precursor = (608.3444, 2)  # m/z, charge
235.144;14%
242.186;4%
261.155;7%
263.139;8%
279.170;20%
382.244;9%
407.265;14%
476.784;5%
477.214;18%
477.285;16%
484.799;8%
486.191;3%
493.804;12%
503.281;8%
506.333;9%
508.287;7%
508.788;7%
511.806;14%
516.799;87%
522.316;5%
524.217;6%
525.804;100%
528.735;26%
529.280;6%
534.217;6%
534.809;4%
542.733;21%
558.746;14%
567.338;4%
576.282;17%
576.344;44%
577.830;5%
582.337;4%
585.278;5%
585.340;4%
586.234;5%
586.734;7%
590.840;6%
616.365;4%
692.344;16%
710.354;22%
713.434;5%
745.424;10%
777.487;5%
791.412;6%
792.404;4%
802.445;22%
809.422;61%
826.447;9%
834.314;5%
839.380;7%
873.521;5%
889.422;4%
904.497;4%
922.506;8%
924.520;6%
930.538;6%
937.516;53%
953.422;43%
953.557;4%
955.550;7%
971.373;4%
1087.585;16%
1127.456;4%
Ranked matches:
  KYM(ox)TAVVKLF | confident
Mods: oxidation on M3
Theoretical neutral mass: 1214.6733 Da
Precursor error: +0.8 ppm
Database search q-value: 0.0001
Order taken from the database: T4-V6
Assignments:
235.144;14% "unknown"
242.186;4% "int(KL)"
261.155;7% "unknown"
263.139;8% "unknown"
279.170;20% "y2"
382.244;9% "unknown"
407.265;14% "y3"
476.784;5% "unknown"
477.214;18% "unknown"
477.285;16% "unknown"
484.799;8% "unknown"
486.191;3% "unknown"
493.804;12% "unknown"
503.281;8% "unknown"
506.333;9% "y4"
508.287;7% "unknown"
508.788;7% "unknown"
511.806;14% "unknown"
516.799;87% "b9-H2O++"
522.316;5% "unknown"
524.217;6% "unknown"
525.804;100% "b9++"
528.735;26% "unknown"
529.280;6% "unknown"
534.217;6% "unknown"
534.809;4% "unknown"
542.733;21% "unknown"
558.746;14% "unknown"
567.338;4% "unknown"
576.282;17% "unknown"
576.344;44% "parent-CH4SO++"
577.830;5% "unknown"
582.337;4% "unknown"
585.278;5% "unknown"
585.340;4% "unknown"
586.234;5% "unknown"
586.734;7% "unknown"
590.840;6% "unknown"
616.365;4% "unknown"
692.344;16% "b6-H2O"
710.354;22% "b6"
713.434;5% "unknown"
745.424;10% "b7-CH4SO"
777.487;5% "y7"
791.412;6% "b7-H2O"
792.404;4% "unknown"
802.445;22% "unknown"
809.422;61% "b7"
826.447;9% "unknown"
834.314;5% "unknown"
839.380;7% "unknown"
873.521;5% "b8-CH4SO"
889.422;4% "unknown"
904.497;4% "unknown"
922.506;8% "unknown"
924.520;6% "y8"
930.538;6% "unknown"
937.516;53% "b8"
953.422;43% "unknown"
953.557;4% "unknown"
955.550;7% "unknown"
971.373;4% "unknown"
1087.585;16% "y9"
1127.456;4% "unknown"

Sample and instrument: Organism: Homo sapiens. The study implements ion mobility timsTOF mass spectrometry for immunopeptidomics of HLA-presented peptides and compares it with orbitrap-based immunopeptidomics on benign and malignant primary samples of solid tissue and hematological origin. Benign tissue immunopeptidomes were used to build reference databases and to identify tumor antigens. Sample details: extract: HLA ligand immunoaffinity purification; method: Orbitrap Fusion Lumos DDA. These peptides were analyzed without prior protease digestion. Fragmentation used: CID.